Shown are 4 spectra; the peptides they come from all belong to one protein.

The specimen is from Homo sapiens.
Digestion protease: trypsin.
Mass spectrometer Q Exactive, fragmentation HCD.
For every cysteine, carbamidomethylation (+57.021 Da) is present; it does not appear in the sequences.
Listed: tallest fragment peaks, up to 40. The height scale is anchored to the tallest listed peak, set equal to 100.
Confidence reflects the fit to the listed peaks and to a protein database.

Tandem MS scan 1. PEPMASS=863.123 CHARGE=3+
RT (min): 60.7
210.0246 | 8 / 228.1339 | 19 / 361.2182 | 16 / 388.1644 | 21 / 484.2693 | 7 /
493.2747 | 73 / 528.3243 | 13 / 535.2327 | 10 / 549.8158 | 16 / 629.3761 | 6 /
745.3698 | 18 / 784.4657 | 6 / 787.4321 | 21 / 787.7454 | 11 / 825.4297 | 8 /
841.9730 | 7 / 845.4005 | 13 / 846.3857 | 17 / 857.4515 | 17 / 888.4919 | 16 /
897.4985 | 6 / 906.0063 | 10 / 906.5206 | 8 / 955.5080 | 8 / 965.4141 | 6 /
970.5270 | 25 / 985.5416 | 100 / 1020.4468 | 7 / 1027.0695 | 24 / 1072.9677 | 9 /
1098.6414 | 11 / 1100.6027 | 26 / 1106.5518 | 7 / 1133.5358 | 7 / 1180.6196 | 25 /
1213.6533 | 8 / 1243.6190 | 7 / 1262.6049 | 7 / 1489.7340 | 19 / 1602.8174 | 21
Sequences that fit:
#1 LNCFLEQDLKLDIPTGTTPQRK: confident, 99%
Interpreted peaks: 228.1339 b2 | 388.1644 b3 | 484.2693 y9-H2O²⁺ | 493.2747 y9²⁺ | 528.3243 y4 | 535.2327 b4 | 549.8158 y10²⁺ | 629.3761 y5 | 745.3698 b12²⁺ | 784.4657 y14²⁺ | 825.4297 y21³⁺ | 841.9730 y15²⁺ | 857.4515 p-NH3³⁺ | 888.4919 y8 | 897.4985 y16-NH3²⁺ | 906.0063 y16²⁺ | 970.5270 y17²⁺ | 985.5416 y9 | 1020.4468 b8 | 1027.0695 y18²⁺ | 1100.6027 y19²⁺ | 1133.5358 b9 | 1180.6196 y20²⁺ | 1213.6533 y11 | 1243.6190 b10-H2O | 1489.7340 b12 | 1602.8174 b13

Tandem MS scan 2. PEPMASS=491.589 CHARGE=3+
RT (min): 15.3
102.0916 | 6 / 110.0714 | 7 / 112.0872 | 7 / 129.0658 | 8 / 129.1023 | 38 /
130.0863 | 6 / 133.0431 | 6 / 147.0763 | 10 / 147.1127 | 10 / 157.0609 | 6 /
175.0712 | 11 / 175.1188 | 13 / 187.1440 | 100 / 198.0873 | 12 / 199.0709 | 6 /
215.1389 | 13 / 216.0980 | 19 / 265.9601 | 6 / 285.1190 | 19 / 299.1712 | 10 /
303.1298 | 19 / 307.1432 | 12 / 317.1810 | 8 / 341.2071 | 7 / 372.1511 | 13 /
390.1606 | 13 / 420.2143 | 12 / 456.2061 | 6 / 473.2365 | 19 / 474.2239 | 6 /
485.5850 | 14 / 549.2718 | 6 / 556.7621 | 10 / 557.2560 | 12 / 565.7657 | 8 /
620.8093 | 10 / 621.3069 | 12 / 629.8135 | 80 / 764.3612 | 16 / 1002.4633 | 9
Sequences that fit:
#1 TIKQTHSQELCK: confident, 99%
Interpreted peaks: 110.0714 H immonium | 129.1023 y1-H2O | 130.0863 y1-NH3 | 133.0431 C(cam) immonium | 147.1127 y1 | 187.1440 a2 | 198.0873 internal-SQ-H2O | 215.1389 b2 | 216.0980 internal-SQ | 307.1432 y2 | 420.2143 y10³⁺ | 485.5850 p-H2O³⁺ | 549.2718 y4 | 556.7621 y9-H2O²⁺ | 557.2560 y9-NH3²⁺ | 565.7657 y9²⁺ | 620.8093 y10-H2O²⁺ | 621.3069 y10-H2O²⁺+i | 629.8135 y10²⁺ | 764.3612 y6 | 1002.4633 y8

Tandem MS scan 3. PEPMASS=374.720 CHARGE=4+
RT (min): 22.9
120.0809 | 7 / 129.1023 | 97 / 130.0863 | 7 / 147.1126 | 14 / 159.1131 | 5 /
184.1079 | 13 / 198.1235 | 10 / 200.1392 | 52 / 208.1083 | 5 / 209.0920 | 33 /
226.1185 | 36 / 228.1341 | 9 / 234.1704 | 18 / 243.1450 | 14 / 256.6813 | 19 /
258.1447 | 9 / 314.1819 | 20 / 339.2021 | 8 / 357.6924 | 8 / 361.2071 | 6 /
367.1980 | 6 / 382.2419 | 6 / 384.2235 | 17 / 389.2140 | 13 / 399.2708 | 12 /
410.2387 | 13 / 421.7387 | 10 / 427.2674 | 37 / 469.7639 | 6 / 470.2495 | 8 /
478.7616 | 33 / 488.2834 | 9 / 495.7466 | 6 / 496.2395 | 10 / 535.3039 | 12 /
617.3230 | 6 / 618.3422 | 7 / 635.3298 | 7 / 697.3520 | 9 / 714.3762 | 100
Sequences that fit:
#1 AKNILNKPEVNQK: confident, 99%
Interpreted peaks: 129.1023 y1-H2O | 130.0863 y1-NH3 | 147.1126 y1 | 200.1392 b2 | 228.1341 internal-NI | 243.1450 internal-KN | 258.1447 y2-NH3 | 314.1819 b3 | 357.6924 y6²⁺ | 389.2140 y3 | 399.2708 a4 | 410.2387 b4-NH3 | 421.7387 y7²⁺ | 427.2674 b4 | 470.2495 y8-NH3²⁺ | 478.7616 y8²⁺ | 488.2834 y4 | 535.3039 y9²⁺ | 617.3230 y5 | 697.3520 y6-NH3 | 714.3762 y6

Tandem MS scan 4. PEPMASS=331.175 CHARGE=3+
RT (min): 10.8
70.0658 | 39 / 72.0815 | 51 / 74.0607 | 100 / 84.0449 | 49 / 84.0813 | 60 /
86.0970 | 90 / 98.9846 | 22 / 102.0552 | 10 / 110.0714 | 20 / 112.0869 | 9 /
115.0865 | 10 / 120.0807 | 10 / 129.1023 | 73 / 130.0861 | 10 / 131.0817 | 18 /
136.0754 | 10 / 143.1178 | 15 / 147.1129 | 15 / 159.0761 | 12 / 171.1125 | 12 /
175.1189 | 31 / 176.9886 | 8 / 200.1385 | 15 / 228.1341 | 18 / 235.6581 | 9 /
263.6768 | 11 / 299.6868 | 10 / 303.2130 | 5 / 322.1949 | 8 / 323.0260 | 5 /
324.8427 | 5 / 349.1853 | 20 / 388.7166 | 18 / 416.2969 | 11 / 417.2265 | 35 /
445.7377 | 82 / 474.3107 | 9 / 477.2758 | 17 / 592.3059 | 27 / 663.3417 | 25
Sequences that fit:
#1 TGGLADKSSR: probable, 90%
Interpreted peaks: 74.0607 a1 | 84.0813 K-NH3 immonium | 86.0970 L/I immonium | 112.0869 R-NH3 immonium | 131.0817 a2 | 143.1178 internal-GL-CO | 159.0761 b2 | 171.1125 internal-GL | 175.1189 y1 | 228.1341 internal-GGL | 349.1853 y3 | 388.7166 y7²⁺ | 417.2265 y8²⁺ | 445.7377 y9²⁺ | 477.2758 y4 | 592.3059 y5 | 663.3417 y6

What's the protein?
Kinesin-like protein KIF11 (KIF11, P52732).

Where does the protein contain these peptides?
TGGLADKSSR (54-63), AKNILNKPEVNQK (356-368), TIKQTHSQELCK (713-724), LNCFLEQDLKLDIPTGTTPQRK (909-930).

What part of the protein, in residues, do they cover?
The covered part amounts to 57 of 1056 residues (5%).